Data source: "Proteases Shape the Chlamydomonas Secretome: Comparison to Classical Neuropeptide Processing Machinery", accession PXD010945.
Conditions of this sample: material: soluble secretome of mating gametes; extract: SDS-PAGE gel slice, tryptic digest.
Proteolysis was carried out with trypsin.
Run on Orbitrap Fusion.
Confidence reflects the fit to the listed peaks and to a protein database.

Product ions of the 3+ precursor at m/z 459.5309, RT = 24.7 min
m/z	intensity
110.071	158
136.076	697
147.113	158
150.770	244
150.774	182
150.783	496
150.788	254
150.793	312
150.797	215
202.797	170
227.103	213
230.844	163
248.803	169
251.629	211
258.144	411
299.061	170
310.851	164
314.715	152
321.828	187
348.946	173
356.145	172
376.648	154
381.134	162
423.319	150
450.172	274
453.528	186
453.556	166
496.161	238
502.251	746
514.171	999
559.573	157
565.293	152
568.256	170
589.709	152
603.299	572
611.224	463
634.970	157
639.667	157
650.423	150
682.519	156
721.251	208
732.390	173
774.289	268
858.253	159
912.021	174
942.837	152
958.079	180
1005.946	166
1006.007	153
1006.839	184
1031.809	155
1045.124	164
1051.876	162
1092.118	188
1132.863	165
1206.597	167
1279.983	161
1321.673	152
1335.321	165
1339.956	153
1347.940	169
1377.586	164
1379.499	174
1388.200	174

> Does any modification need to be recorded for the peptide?
Yes. To report: oxidation on M2.

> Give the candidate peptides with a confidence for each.
HM(ox)NDPYTPEEK 99%

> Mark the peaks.
514.171 → b4
502.251 → y4
136.076 → immonium Y
603.299 → y5
611.224 → b5
258.144 → y2-H2O
450.172 → b4-CH4SO
774.289 → b6
496.161 → b4-H2O
251.629 → y4++
453.528 → precursor-H2O+++
356.145 → internal PEE
381.134 → b3-H2O
110.071 → immonium H
147.113 → y1

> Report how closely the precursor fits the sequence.
Theoretical m/z = 459.5311, thus error = -0.4 ppm.

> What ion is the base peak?
m/z: 514.171 | Ion: b4 | Description: the first 4 residues (HMND), charge 1+

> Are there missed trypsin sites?
No missed sites.

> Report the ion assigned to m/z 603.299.
Peak at m/z 603.299, assigned y5: the last 5 residues (TPEEK), charge 1+.